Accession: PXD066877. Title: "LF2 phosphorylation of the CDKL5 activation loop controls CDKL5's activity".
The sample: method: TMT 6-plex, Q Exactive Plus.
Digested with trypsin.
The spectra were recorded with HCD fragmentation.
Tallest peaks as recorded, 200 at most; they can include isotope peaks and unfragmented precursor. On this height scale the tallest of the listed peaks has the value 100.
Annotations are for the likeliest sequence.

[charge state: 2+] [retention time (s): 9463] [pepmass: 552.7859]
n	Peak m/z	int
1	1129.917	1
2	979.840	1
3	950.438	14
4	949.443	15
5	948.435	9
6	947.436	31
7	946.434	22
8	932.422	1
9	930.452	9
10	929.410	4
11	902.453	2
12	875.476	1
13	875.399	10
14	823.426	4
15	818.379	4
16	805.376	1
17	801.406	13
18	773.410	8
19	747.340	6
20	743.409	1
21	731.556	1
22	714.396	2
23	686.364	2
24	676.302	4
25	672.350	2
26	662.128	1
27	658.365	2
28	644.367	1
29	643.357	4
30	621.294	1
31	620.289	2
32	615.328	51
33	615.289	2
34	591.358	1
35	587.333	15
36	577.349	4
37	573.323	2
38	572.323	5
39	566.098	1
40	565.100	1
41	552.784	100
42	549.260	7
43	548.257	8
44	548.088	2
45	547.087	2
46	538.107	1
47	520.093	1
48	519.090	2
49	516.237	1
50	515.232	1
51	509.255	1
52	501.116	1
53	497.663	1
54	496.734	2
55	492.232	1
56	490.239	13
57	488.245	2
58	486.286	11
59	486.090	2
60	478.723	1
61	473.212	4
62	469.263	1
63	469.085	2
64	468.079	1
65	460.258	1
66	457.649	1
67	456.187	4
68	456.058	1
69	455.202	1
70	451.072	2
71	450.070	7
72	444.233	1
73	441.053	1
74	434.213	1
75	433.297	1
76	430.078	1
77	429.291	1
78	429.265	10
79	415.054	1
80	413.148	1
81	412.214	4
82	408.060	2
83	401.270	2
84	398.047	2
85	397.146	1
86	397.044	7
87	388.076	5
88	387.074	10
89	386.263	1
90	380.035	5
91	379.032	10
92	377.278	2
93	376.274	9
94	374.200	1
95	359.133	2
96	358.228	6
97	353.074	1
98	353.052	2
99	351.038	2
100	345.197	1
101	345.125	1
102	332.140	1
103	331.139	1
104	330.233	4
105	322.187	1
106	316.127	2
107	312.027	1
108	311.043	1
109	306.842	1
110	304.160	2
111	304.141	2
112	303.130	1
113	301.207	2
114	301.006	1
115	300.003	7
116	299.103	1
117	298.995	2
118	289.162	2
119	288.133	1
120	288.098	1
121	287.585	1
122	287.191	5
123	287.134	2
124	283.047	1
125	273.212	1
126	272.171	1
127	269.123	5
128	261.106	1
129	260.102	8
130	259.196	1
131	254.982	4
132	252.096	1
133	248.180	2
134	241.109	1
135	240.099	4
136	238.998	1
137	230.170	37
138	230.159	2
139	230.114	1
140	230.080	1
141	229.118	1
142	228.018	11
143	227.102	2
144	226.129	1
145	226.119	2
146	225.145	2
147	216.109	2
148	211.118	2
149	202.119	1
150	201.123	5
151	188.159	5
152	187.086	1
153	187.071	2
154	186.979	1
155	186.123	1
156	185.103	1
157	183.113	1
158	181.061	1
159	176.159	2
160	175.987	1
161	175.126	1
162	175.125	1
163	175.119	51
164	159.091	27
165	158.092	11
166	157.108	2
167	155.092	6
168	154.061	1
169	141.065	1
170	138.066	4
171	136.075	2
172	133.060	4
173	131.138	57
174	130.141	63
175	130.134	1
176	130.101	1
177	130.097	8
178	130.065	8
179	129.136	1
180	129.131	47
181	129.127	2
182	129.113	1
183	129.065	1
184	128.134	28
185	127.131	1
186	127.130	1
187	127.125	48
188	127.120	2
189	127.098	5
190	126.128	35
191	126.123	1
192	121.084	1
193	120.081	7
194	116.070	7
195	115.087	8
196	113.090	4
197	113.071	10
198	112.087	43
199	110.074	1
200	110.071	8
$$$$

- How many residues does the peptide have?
  It has 8 residues.

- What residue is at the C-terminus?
  The residue is arginine (R).

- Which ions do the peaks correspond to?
  y1 (175.119), y2 (304.160), y3 (490.239), y5 (676.302), y6 (747.340), y7 (818.379), b1 (287.191), b2 (358.228), b3 (429.265), b4 (486.286), b5 (615.328), b6 (801.406), b7 (930.452), y1-H2O (157.108), y1-NH3 (158.092), y2-NH3 (287.134), y3-NH3 (473.212), a1 (259.196), a2 (330.233), a3 (401.270), a5 (587.333), a6 (773.410), a7 (902.453), prec^2 (552.784), imm(R-NH3) (112.087), imm(R) (129.113), imm(W) (159.091), whole tag (230.170), reporter (126.123), reporter (126.128), reporter (127.120), reporter (127.125), reporter (127.130), reporter (127.131), reporter (128.134), reporter (129.127), reporter (129.131), reporter (129.136), reporter (130.134), reporter (130.141), reporter (131.138), imm(R-NH3) 13C (113.090)

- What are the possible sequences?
  (tmt)-GAAGEWER (near certain, 99%)

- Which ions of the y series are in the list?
  y1, y2, y3, y5, y6 and y7.

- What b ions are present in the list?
  b1, b2, b3, b4, b5, b6 and b7.